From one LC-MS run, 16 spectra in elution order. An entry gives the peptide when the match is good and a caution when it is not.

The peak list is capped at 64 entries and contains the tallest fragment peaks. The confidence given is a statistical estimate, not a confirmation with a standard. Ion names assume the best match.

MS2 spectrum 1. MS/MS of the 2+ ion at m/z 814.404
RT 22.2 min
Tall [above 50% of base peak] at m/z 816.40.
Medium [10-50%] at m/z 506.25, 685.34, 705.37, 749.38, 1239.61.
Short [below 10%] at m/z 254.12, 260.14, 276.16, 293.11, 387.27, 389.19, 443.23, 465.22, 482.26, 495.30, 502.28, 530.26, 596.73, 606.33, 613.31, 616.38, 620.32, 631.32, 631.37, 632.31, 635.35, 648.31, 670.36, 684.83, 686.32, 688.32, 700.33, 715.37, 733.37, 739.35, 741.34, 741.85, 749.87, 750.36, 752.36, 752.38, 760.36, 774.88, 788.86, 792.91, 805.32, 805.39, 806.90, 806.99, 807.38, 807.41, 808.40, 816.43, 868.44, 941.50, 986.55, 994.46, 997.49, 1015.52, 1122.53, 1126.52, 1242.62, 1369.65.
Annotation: 276.16: y2, 506.25: y4, 705.37: y6, 868.44: y7, 997.49: y8, 1126.52: y9, 1239.61: y10, 620.32: y10++, 684.83: y11++, 260.14: b2, 389.19: b3, 502.28: b4, 631.32: b5, 760.36: b6, 994.46: b8, 1122.53: b9, 741.34: b12++, 613.31: b5-H2O, 805.39: prec-H2O++, 741.85: b12++ isotope
Sequence: MKELEEYAKSE(+14.02)EK
Assignment confidence: 80%
Next best: MKELEEYAKSEE(+14.02)K (prob. 5%)
These differ only in where the modification sits.

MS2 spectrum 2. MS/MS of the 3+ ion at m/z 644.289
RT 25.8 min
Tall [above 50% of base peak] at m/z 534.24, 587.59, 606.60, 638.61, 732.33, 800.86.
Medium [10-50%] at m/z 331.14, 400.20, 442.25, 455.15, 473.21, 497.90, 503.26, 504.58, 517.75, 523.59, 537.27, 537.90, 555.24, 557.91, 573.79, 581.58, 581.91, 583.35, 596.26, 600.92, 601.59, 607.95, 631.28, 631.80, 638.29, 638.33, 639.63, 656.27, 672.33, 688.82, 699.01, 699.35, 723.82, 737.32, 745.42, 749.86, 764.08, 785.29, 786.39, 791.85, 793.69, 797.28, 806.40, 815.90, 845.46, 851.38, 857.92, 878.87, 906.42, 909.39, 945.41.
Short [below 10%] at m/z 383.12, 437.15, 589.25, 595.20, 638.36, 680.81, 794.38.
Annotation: 573.79: y9++, 688.82: y11++, 732.33: y12++, 800.86: y13++, 534.24: y13+++, 587.59: y14+++, 909.39: y15++, 606.60: y15+++, 331.14: b3, 785.29: b7, 878.87: b15++, 723.82: y12-NH3++, 791.85: y13-H2O++, 638.29: prec-H2O+++, 638.61: prec-NH3+++, 455.15: int(HSDD)
Sequence: IGC(+57.02)HSDDLGNC(+71.04)DELRR
Assignment confidence: 35%
Next best: n/a

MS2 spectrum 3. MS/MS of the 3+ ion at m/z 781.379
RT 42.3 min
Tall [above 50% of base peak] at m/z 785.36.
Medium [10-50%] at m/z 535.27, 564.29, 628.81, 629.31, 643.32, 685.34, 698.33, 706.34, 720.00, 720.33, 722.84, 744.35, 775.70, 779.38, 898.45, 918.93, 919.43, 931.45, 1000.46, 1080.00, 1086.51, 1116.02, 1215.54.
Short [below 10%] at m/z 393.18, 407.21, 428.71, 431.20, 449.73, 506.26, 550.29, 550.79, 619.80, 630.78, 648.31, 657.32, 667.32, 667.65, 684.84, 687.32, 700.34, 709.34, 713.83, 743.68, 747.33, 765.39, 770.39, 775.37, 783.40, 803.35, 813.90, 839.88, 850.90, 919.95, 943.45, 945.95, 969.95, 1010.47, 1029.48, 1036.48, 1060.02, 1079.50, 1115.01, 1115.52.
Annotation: 407.21: y3, 535.27: y4, 698.33: y5, 785.36: y6, 393.18: y6++, 898.45: y7, 449.73: y7++, 1029.48: y8, 1086.51: y9, 1215.54: y10, 706.34: y12++, 770.39: y13++, 918.93: y15++, 1000.46: y16++, 1079.50: y18++, 720.00: y18+++, 1115.01: y19++, 743.68: y19+++, 506.26: b5, 643.32: b6, 803.35: b7, 931.45: b8, 564.29: b10++, 628.81: b11++, 657.32: b12++, 722.84: b13++, 779.38: b14++, 1010.47: b9-H2O, 619.80: b11-H2O++, 648.31: b12-H2O++, 713.83: b13-H2O++, 813.90: b15-H2O++, 775.37: prec-H2O+++, 775.70: prec-NH3+++, 919.43: y15++ isotope
Sequence: IASAYHC(+57.02)KPVEGMISYQMSR(+14.02)
Assignment confidence: 85%
Next best: n/a
Modified residues: carbamidomethylation on C7 and methylation on R20 | Monoisotopic mass: 2341.1017 Da | Share of listed intensity explained: 69% | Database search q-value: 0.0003 | Order not shown by the fragments: S3-A4, P9-V10, M18-R20

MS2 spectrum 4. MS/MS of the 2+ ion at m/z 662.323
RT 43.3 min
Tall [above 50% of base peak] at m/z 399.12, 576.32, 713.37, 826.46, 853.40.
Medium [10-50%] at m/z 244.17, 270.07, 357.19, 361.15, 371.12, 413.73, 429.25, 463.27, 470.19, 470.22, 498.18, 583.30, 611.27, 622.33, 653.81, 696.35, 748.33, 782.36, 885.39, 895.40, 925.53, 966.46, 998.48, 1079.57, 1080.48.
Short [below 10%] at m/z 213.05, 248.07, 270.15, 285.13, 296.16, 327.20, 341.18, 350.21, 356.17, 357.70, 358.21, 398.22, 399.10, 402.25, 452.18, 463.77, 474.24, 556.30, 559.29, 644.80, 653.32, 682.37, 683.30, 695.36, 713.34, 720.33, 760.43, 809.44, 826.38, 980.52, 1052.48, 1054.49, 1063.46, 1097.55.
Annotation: 244.17: y2, 358.21: y3, 429.25: y4, 576.32: y5, 713.37: y6, 357.19: y6++, 826.46: y7, 413.73: y7++, 925.53: y8, 463.27: y8++, 556.30: y10++, 213.05: b2, 270.07: b3, 399.12: b4, 498.18: b5, 611.27: b6, 748.33: b7, 895.40: b8, 1080.48: b10, 341.18: y3-NH3, 559.29: y5-NH3, 696.35: y6-NH3, 809.44: y7-NH3, 1063.46: b10-NH3, 371.12: a4, 470.19: a5, 720.33: a7, 1052.48: a10, 653.32: prec-H2O++, 653.81: prec-NH3++, 285.13: int(HF), 356.17: int(HFA), 398.22: int(IHF), 470.22: int(HFAN)
Sequence: DN(-17.03)GEVIHFANPK
Assignment confidence: 75%
Next best: n/a

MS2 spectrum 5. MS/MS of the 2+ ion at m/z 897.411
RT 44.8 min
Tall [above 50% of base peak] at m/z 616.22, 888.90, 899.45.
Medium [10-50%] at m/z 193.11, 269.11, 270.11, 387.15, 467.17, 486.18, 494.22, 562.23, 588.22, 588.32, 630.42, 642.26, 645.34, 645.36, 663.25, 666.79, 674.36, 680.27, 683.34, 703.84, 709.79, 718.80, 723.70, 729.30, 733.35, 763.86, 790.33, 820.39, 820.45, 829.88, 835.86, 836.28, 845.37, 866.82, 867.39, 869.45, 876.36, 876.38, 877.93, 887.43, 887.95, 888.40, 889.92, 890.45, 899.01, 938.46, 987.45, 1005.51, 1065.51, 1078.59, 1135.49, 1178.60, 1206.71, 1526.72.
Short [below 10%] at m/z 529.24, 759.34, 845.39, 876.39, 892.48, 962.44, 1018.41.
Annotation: 588.32: y4, 645.34: y5, 1065.51: y8, 1178.60: y9, 269.11: b2, 616.22: b5, 729.30: b6, 467.17: b4-H2O, 588.22: a5, 888.40: prec-H2O++, 888.90: prec-NH3++
Sequence: HMSEMLNE(+14.02)YGYHLR
Assignment confidence: 40%
Next best: n/a

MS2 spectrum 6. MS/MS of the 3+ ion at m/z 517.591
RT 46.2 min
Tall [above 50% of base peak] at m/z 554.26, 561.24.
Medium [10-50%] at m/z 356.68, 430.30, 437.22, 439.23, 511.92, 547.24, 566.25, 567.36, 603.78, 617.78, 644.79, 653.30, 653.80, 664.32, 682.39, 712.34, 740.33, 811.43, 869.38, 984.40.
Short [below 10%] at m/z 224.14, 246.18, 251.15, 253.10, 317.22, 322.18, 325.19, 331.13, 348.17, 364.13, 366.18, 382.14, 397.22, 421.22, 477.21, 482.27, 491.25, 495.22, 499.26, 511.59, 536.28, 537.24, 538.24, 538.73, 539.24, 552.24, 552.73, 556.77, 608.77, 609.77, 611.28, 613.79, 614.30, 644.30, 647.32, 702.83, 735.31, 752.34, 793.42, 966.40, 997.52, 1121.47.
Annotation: 246.18: y2, 317.22: y3, 430.30: y4, 567.36: y5, 682.39: y6, 811.43: y7, 997.52: y8, 499.26: y8++, 556.77: y9++, 613.79: y10++, 325.19: b3, 439.23: b4, 554.26: b5, 869.38: b7, 984.40: b8, 1121.47: b9, 561.24: b9++, 617.78: b10++, 653.30: b11++, 702.83: b12++, 793.42: y7-H2O, 397.22: y7-H2O++, 224.14: b2-H2O, 421.22: b4-H2O, 966.40: b8-H2O, 552.24: b9-H2O++, 608.77: b10-H2O++, 644.30: b11-H2O++, 511.59: prec-H2O+++, 511.92: prec-NH3+++, 251.15: int(HL), 253.10: int(DH), 322.18: int(HLA), 364.13: int(EDH-H2O), 366.18: int(DHL), 382.14: int(EDH), 437.22: int(DHLA), 495.22: int(EDHL), 614.30: y10++ isotope, 653.80: b11++ isotope
Sequence: QLT(-18.01)NDWEDHLAVK
Assignment confidence: 55%
Next best: n/a

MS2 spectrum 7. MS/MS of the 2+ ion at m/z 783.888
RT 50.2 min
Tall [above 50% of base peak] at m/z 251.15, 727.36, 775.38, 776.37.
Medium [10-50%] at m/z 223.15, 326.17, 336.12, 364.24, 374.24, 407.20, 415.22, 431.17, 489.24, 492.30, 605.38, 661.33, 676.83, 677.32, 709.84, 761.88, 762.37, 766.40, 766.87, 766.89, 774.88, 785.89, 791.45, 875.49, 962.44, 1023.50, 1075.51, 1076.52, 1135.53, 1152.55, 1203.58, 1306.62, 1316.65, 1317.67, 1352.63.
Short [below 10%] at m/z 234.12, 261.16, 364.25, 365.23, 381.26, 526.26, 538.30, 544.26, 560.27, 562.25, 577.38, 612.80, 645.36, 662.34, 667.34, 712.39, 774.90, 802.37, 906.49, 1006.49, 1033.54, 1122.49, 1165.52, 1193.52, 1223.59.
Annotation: 261.16: y2, 374.24: y3, 667.34: y6, 766.40: y7, 1023.50: y9, 1152.55: y10, 1223.59: y11, 1352.63: y12, 676.83: y12++, 415.22: b4, 544.26: b5, 1122.49: b10, 1193.52: b11, 1306.62: b12, 1006.49: y9-NH3, 1135.53: y10-NH3, 326.17: b3-H2O, 526.26: b5-H2O, 774.88: prec-H2O++, 775.38: prec-NH3++, 431.17: int(TEAE), 677.32: y12++ isotope
Sequence: LTEAEEQVEAALNK, carrying a sodium ion in place of a proton (+21.982 Da) at an undetermined site
Assignment confidence: 90%
Next best: n/a

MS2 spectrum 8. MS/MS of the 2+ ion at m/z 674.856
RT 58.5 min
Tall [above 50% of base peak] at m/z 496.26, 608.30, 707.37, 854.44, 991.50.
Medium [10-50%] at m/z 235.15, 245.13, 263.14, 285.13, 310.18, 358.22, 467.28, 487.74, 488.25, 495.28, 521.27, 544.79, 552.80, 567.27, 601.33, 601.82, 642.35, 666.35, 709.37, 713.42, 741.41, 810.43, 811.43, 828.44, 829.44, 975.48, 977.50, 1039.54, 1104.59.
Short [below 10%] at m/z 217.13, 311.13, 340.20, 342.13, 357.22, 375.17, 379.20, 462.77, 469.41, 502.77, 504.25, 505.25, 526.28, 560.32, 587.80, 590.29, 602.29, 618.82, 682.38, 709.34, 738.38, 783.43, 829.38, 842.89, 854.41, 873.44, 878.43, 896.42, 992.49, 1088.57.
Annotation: 310.18: y2, 521.27: y4, 608.30: y5, 707.37: y6, 854.44: y7, 991.50: y8, 496.26: y8++, 1104.59: y9, 552.80: y9++, 601.33: y10++, 245.13: b2, 358.22: b3, 495.28: b4, 642.35: b5, 741.41: b6, 828.44: b7, 1039.54: b9, 590.29: y5-H2O, 487.74: y8-NH3++, 340.20: b3-H2O, 810.43: b7-H2O, 217.13: a2, 467.28: a4, 713.42: a6, 666.35: prec-NH3++, 285.13: int(HF), 375.17: int(PNY), 601.82: y10++ isotope
Sequence: FPIHFVSPNYK
Assignment confidence: 99%
Next best: n/a
Modified residues: none | Monoisotopic mass: 1347.6976 Da | Share of listed intensity explained: 70% | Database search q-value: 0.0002 | Order not shown by the fragments: P8-N9, Y10-K11

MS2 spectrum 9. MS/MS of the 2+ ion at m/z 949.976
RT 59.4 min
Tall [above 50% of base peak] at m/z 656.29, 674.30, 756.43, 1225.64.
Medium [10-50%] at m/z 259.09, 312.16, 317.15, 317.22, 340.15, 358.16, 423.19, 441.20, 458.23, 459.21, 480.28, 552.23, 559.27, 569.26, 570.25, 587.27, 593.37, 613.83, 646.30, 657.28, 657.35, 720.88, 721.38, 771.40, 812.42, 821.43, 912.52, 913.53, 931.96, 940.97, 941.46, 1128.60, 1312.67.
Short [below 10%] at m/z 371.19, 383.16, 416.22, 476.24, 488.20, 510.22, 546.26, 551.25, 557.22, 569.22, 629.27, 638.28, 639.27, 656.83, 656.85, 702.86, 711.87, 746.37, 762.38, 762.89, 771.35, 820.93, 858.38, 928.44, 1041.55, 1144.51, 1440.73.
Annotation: -
Sequence: not identified

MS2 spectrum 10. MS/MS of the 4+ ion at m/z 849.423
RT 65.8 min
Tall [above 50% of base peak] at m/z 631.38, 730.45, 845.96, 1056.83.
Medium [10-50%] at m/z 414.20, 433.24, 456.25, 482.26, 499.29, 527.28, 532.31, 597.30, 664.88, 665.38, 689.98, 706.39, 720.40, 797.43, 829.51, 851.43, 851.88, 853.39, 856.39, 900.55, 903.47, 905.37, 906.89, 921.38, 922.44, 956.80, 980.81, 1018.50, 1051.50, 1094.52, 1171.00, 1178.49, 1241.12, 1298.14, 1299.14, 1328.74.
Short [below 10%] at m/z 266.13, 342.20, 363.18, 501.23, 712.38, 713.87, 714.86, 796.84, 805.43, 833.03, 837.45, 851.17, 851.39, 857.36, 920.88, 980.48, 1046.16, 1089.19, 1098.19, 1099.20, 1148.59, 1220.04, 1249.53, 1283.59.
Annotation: 433.24: y5, 532.31: y6, 631.38: y7, 730.45: y8, 829.51: y9, 900.55: y10, 956.80: y27+++, 980.48: y28+++, 1018.50: y29+++, 1056.83: y30+++, 1094.52: y31+++, 342.20: b3, 456.25: b4, 527.28: b5, 1283.59: b23++, 706.39: y15-NH3++, 363.18: int(PHQ), 414.20: int(LDNA), 980.81: y28+++ isotope
Sequence: LLDNAGWEDVSQM(+15.99)KD(+14.02)PHQPSSEAVVVVGAASK
Assignment confidence: 10%
Next best: LLDNAGWED(+14.02)VSQM(+15.99)KDPHQPSSEAVVVVGAASK (prob. 10%); LLDNAGWEDVSQM(+15.99)KDPHQPSSE(+14.02)AVVVVGAASK (prob. 5%); LLDNAGWE(+14.02)DVSQM(+15.99)KDPHQPSSEAVVVVGAASK (prob. 5%)
These differ only in where the modification sits.

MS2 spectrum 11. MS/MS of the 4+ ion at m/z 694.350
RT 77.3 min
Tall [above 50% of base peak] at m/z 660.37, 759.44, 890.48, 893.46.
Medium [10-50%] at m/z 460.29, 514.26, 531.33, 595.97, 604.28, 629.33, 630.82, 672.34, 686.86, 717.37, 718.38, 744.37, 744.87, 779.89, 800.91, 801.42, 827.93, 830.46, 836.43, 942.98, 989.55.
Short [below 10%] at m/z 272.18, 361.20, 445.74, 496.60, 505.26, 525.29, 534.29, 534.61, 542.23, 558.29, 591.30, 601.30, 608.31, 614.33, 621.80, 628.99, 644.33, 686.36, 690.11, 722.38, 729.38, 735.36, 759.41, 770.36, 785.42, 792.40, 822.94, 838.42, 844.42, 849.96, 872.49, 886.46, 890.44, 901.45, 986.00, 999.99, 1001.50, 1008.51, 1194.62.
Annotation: 460.29: y4, 531.33: y5, 660.37: y6, 759.44: y7, 890.48: y8, 445.74: y8++, 989.55: y9, 514.26: b4, 601.30: b5, 729.38: b6, 844.42: b7, 836.43: b15++, 595.97: b16+++, 942.98: b17++, 628.99: b17+++, 1008.51: b18++, 785.42: y15-NH3++, 999.99: b18-NH3++, 690.11: prec-NH3++++
Sequence: RVED(+14.02)SKDDQTAIDLANVMVEAATLR
Assignment confidence: 20%
Next best: RVE(+14.02)DSKDDQTAIDLANVMVEAATLR (prob. 10%); R(+14.02)VEDSKDDQTAIDLANVMVEAATLR (prob. 10%)
These differ only in where the modification sits.

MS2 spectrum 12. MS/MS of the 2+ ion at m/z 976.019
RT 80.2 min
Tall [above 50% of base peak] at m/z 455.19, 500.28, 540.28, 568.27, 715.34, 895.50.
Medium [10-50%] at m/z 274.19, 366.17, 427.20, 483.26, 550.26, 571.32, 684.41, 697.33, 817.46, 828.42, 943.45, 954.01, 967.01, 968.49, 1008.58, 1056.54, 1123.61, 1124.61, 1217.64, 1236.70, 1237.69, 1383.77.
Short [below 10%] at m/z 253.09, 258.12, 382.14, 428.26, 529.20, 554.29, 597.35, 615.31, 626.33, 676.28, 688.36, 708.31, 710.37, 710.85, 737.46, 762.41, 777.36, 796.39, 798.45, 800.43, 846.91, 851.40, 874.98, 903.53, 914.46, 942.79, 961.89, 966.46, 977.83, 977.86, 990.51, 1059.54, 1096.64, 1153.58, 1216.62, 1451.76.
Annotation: -
Sequence: unidentified

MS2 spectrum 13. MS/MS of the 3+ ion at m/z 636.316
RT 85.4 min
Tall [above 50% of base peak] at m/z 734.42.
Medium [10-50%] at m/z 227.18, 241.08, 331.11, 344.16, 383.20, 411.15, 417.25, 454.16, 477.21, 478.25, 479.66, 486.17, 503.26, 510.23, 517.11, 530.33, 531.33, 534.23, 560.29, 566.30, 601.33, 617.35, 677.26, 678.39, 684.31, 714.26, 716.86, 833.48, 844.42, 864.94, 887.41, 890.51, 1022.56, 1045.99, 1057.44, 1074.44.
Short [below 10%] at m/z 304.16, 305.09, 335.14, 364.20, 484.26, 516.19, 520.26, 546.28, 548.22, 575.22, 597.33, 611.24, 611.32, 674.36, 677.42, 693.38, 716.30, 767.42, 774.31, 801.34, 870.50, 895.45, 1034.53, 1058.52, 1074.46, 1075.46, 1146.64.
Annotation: 304.16: y2, 417.25: y3, 530.33: y4, 734.42: y6, 890.51: y8, 1074.46: b10, 1075.46: b10 isotope
Sequence: GSLC(+71.04)DEPLMGVGFIIER
Assignment confidence: 35%
Next best: n/a

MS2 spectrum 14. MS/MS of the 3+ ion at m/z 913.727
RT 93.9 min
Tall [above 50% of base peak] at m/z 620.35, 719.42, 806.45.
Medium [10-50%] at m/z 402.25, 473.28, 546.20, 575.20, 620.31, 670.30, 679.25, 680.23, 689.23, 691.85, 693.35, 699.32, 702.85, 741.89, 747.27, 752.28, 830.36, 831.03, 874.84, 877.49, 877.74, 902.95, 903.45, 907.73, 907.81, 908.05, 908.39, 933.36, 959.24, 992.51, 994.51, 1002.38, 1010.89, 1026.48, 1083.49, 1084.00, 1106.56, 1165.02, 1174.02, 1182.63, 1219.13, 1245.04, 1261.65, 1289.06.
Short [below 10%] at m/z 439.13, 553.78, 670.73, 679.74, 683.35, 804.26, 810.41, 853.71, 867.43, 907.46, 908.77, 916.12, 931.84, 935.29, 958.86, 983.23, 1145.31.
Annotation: 402.25: y3, 473.28: y4, 620.35: y5, 719.42: y6, 806.45: y7, 877.49: y8, 992.51: y9, 1106.56: y10, 553.78: y10++, 691.85: y12++, 867.43: y15++, 902.95: y16++, 1083.49: y19++, 1165.02: y20++, 1245.04: y21++, 830.36: y21+++, 689.23: b5, 804.26: b6, 935.29: b7, 683.35: y12-NH3++, 907.73: prec-H2O+++, 908.05: prec-NH3+++, 439.13: int(C(+57.02)YD), 903.45: y16++ isotope, 908.39: prec-NH3+++ isotope, 1084.00: y19++ isotope
Sequence: YSC(+57.02)YDDMADLTYLNDASVFANLR, carrying a sodium ion in place of a proton (+21.982 Da) at an undetermined site
Assignment confidence: 90%
Next best: n/a

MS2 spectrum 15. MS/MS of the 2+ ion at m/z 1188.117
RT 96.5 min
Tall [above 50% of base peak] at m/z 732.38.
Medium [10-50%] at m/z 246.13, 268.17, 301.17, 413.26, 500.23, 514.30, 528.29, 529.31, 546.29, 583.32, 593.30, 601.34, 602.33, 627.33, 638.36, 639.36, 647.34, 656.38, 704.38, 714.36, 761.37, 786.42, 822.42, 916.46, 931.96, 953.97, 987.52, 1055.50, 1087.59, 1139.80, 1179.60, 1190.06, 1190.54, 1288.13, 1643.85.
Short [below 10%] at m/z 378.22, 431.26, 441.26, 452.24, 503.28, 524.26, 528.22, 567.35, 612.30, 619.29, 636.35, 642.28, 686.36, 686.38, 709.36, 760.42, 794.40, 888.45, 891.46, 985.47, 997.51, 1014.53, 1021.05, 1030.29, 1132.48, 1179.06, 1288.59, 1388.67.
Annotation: 647.34: y6, 760.42: y7, 891.46: y8, 1087.59: y10, 1643.85: y15, 822.42: y15++, 413.26: b3, 514.30: b4, 601.34: b5, 732.38: b6, 916.46: b8, 583.32: b5-H2O, 714.36: b6-H2O, 704.38: a6, 1179.60: prec-NH3++, 441.26: int(PVMI)
Sequence: LWLTSMPSPQFPVMILQN(+0.98)GSK
Assignment confidence: 70%
Next best: LWLTSMPSPQFPVMILQ(+0.98)NGSK (prob. 10%)
These differ only in where the modification sits.

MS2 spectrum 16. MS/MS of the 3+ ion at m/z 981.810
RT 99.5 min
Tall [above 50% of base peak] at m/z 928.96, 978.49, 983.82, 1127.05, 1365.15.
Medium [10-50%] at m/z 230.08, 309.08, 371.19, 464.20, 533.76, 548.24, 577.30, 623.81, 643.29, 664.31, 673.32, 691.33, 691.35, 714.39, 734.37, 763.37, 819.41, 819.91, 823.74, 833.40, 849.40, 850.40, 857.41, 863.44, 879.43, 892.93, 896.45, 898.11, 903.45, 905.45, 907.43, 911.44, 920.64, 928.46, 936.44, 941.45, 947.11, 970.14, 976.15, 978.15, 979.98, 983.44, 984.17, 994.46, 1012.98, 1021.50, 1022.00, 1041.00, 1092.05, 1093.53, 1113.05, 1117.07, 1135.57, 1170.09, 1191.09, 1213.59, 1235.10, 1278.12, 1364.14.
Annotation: -
Sequence: no confident match

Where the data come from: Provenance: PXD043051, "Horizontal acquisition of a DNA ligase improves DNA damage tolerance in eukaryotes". Species sampled: Adineta vaga. The sample: material: whole animal soluble protein extract. Protease: trypsin. The instrument was timsTOF Pro.